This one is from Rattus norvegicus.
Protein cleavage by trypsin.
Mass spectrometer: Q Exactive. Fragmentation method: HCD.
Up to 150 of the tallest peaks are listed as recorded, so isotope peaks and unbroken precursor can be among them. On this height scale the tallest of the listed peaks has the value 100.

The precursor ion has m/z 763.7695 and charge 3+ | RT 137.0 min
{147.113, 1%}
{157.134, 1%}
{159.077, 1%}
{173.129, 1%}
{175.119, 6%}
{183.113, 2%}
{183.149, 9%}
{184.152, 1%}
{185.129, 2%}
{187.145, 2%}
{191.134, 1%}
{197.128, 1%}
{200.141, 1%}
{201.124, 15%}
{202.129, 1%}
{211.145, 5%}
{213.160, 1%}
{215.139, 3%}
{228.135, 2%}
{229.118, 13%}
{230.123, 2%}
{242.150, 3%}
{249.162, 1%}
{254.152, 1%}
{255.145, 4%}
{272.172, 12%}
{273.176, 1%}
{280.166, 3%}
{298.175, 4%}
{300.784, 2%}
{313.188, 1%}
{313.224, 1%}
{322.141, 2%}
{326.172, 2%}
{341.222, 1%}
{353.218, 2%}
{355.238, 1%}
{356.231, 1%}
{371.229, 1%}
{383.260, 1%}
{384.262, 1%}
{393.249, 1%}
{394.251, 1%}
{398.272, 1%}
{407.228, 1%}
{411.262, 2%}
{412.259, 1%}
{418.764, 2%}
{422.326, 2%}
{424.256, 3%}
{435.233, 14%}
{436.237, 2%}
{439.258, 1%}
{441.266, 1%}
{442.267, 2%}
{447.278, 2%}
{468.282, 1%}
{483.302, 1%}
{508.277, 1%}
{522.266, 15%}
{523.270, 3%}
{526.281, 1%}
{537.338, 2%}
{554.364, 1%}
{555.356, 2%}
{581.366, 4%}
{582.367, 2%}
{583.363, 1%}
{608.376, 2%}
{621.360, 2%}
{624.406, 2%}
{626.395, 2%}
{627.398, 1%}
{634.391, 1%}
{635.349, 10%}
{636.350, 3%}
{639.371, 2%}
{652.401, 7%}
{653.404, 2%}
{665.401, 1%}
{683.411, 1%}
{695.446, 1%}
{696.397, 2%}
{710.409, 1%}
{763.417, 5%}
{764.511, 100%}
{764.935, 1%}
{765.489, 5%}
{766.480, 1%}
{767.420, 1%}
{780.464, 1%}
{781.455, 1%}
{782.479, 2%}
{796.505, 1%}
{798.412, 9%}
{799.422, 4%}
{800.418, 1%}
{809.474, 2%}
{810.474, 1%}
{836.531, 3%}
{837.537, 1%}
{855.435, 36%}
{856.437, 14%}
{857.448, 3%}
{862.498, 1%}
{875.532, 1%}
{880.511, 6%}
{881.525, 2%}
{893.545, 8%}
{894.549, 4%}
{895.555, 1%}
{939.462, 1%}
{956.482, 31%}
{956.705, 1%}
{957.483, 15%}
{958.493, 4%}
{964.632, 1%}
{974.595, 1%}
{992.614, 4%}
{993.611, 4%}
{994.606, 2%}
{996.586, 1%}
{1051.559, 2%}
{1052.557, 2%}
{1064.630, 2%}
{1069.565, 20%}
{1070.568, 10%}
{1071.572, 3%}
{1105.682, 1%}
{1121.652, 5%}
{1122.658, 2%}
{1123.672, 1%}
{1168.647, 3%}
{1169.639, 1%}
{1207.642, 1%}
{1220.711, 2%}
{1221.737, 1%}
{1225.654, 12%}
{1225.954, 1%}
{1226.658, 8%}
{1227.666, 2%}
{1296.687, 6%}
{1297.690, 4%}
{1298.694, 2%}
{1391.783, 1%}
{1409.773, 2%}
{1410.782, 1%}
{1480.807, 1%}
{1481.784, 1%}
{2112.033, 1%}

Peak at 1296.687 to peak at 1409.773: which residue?
With a residue mass of 113.084, leucine or isoleucine (L/I) matches the gap of 113.086.

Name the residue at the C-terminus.
Arginine [R].

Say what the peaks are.
157.134 is internal-LA-CO, 159.077 is internal-TG, 175.119 is y1, 183.149 is internal-PI-CO, 184.152 is internal-PI-CO M+1, 185.129 is internal-LA, 187.145 is internal-LT-CO, 197.128 is internal-LT-H2O, 201.124 is a2, 202.129 is a2 M+1, 211.145 is internal-PI, 213.160 is internal-VL, 215.139 is internal-LT, 228.135 is internal-AGV, 229.118 is b2, 230.123 is b2 M+1, 242.150 is internal-GLA, 255.145 is y2-NH3, 272.172 is y2, 273.176 is y2 M+1, 298.175 is a3, 313.188 is internal-ALAG, 322.141 is internal-TGY, 326.172 is b3, 371.229 is internal-ISLG, 411.262 is a4, 435.233 is y3, 436.237 is y3 M+1, 439.258 is b4, 468.282 is internal-PISLG, 508.277 is b5-H2O, 522.266 is y4, 523.270 is y4 M+1, 526.281 is b5, 581.366 is internal-PISLGL, 582.367 is internal-PISLGL M+1, 621.360 is b6-H2O, 635.349 is y5, 636.350 is y5 M+1, 639.371 is b6, 696.397 is b7, 798.412 is y6, 799.422 is y6 M+1, 809.474 is b8, 810.474 is b8 M+1, 855.435 is y7, 856.437 is y7 M+1, 857.448 is y7 M+2, 862.498 is b9-H2O, 880.511 is b9, 939.462 is y8-NH3, 956.482 is y8, 957.483 is y8 M+1, 958.493 is y8 M+2, 1051.559 is y9-H2O, 1052.557 is y9-H2O M+1, 1064.630 is b11, 1069.565 is y9, 1070.568 is y9 M+1, 1071.572 is y9 M+2, 1121.652 is b12, 1122.658 is b12 M+1, 1168.647 is y10, 1207.642 is y11-H2O, 1220.711 is b13, 1225.654 is y11, 1226.658 is y11 M+1, 1227.666 is y11 M+2, 1296.687 is y12, 1297.690 is y12 M+1, 1298.694 is y12 M+2, 1409.773 is y13, 1410.782 is y13 M+1, 1480.807 is y14

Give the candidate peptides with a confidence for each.
- VEPISLGLALAGVLTGYISYPR	0.99

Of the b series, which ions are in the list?
b2, b3, b4, b5, b6, b7, b8, b9, b11, b12 and b13.

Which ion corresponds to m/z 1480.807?
m/z 1480.807 corresponds to y14, i.e. the last 14 residues (ALAGVLTGYISYPR), charge 1+.

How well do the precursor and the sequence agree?
The m/z calculates to 763.7666, so the error is +3.8 ppm.